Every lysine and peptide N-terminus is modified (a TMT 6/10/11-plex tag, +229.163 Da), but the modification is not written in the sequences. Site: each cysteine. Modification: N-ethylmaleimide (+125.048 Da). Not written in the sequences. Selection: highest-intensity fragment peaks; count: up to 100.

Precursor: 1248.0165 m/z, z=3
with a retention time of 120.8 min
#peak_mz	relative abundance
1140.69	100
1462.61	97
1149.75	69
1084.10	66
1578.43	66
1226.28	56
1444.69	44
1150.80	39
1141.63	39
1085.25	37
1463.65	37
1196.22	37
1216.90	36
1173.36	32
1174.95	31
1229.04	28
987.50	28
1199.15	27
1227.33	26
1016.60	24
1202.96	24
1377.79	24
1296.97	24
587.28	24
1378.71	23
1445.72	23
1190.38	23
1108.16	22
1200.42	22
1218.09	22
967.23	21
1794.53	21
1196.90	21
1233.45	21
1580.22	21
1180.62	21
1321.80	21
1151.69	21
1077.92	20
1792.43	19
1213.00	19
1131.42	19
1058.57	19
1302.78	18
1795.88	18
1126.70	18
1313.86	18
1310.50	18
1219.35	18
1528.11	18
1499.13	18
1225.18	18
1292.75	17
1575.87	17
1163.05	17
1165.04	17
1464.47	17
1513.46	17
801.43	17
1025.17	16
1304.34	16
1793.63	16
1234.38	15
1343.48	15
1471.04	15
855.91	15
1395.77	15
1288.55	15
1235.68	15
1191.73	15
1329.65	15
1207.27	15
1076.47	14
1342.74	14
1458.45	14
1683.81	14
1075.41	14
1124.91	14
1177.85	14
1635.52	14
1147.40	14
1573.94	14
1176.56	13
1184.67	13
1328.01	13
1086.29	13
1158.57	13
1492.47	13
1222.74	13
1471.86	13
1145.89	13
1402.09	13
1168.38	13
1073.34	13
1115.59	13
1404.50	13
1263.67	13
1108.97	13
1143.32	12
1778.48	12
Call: LEDTLWAGLTDQ[Deamidated]HVKLPMGMTAENLAAK
Reliability: 0.98
Mods: deamidation on Q12
Molecular formula: C158[13C]12H276N37[15N]3O49S2
Theoretical neutral mass: 3741.0090 Da
Intensity explained: 31%
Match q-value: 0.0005
From protein: 3-ketoacyl-CoA thiolase, mitochondrial (Acaa2, Q8BWT1)
Residues: 144-171
Taxon: Mus musculus
Fragment assignments:
b3: 587.28
b5: 801.43
b13^2 or b19^3: 855.91
y14^2: 967.23
b6: 987.50
y15^2: 1016.60
b7: 1058.57
b15^2: 1084.10
b8: 1115.59
b16^2: 1140.69
y17^2: 1149.75
y18^2: 1207.27
b10: 1329.65
y21^2: 1342.74
b11: 1444.69
y12: 1462.61
y12+i: 1463.65
y13: 1575.87
y25^2: 1578.43
b27^2: 1683.81

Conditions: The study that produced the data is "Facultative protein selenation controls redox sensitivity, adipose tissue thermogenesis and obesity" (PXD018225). The sample was sourced from Mus musculus. Protease used: trypsin. The instrument in this experiment was LTQ Orbitrap Velos; ions were fragmented by CID. Fragment m/z values are accurate only to about 0.5.